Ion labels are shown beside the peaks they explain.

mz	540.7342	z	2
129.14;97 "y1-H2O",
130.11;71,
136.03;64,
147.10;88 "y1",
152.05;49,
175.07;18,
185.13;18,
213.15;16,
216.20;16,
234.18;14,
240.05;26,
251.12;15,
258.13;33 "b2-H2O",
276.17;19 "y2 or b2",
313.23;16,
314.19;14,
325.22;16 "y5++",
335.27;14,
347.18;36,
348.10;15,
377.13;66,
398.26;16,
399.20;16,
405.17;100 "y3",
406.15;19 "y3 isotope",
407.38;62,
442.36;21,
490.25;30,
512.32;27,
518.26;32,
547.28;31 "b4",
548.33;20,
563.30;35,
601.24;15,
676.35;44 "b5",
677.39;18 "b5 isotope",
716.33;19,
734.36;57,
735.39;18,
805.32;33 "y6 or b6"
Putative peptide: M[Oxidation]QRDEEEK
Confidence: 0.99
PTMs: oxidation on M1 | Precursor mass error: -1.4 ppm | Intensity explained: 37% | Bonds covered: 4 of 7 | Measured neutral mass: 1079.454 Da | Order taken from the database: M1-R3

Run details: The sample analysed here came from Mus musculus. Which instrument? Orbitrap Fusion Lumos. Fragment masses are of low resolution, good to about 0.5 m/z.